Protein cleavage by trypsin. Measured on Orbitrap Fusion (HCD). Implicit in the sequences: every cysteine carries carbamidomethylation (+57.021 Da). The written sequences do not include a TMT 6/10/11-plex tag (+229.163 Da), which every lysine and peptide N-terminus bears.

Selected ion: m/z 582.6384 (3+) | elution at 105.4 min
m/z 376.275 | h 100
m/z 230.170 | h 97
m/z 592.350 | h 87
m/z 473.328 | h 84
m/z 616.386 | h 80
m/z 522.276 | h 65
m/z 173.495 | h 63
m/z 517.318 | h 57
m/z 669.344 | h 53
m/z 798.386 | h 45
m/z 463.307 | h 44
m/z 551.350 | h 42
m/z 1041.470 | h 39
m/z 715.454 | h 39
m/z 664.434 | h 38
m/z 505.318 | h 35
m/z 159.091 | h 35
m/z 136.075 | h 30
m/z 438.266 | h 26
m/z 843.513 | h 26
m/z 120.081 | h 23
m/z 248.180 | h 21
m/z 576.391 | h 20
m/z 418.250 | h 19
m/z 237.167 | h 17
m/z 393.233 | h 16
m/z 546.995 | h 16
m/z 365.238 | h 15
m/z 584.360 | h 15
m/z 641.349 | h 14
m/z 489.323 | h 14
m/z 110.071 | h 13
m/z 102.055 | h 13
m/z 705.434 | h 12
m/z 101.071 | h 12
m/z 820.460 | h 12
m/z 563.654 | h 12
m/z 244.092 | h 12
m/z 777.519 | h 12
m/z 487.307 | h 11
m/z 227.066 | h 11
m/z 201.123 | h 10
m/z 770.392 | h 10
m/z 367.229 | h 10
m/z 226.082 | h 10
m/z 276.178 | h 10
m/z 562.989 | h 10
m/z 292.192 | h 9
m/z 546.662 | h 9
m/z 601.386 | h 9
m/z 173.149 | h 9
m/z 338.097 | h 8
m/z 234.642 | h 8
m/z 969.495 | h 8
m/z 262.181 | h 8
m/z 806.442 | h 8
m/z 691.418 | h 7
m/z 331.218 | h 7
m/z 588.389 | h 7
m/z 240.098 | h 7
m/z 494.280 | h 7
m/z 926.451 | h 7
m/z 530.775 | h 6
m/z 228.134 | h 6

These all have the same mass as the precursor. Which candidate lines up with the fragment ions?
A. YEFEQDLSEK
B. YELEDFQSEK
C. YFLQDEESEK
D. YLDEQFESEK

A fits best. Tally of matched b and y ions: 11 for A, 5 for B, 4 for C and 4 for D.

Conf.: 0.99
Identified fragments:
immonium Q	101.071
immonium E	102.055
immonium F	120.081
immonium Y	136.075
intact tag	230.170
a1	365.238
y1	376.275
b1	393.233
y2-H2O	487.307
a2	494.280
y2	505.318
b2	522.276
y7-NH3++	530.775
y3	592.350
a3	641.349
b3	669.344
y4	705.434
a4	770.392
b4	798.386
y5	820.460
b5	926.451
b6	1041.470
Apparently also in the isolation window: HALIIYDDLSK, 3+, precursor 582.68. Ions: b2 438.266, y2 463.307, b3 551.350, y3 576.391, b4 664.434, y4 691.418, b5 777.519, y5 806.442